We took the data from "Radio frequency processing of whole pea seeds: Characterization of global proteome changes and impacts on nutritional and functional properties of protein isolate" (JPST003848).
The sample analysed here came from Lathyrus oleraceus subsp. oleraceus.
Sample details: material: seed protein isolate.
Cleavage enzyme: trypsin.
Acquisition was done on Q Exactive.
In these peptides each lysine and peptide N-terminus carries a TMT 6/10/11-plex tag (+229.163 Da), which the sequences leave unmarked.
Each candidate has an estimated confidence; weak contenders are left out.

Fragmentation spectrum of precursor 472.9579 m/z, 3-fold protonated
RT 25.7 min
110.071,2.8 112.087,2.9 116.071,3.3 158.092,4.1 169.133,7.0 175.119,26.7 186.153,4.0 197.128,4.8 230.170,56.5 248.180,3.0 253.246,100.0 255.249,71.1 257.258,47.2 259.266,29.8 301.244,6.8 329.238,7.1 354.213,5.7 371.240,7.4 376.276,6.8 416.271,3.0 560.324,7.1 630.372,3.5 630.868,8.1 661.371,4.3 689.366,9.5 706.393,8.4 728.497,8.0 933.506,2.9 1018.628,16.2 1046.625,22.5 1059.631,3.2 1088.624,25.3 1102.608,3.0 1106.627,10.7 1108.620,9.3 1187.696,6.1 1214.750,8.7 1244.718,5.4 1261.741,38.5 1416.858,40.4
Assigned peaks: 175.119 = y(1); 371.240 = y(3); 728.497 = y(4); 1088.624 = y(8); 329.238 = b(1); 416.271 = b(2); 560.324 = b(4); 689.366 = b(5); 1046.625 = b(6); 158.092 = y(1)-NH3; 354.213 = y(3)-NH3; 301.244 = a(1); 661.371 = a(5); 1018.628 = a(6); 1416.858 = p; 112.087 = R-NH3 immonium; 230.170 = whole tag
Potential peptides:
1. VSSGEKPVR (99%)
Molecular formula: C56[13C]8H111N15[15N]2O18 | Theoretical neutral mass: 1415.8502 Da | Error: +1.2 ppm | Intensity explained: 40% | Cleavages seen: 6 of 8 | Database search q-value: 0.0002 | Protein's organism: Pisum sativum | Order taken from the database: S3-G4, P7-V8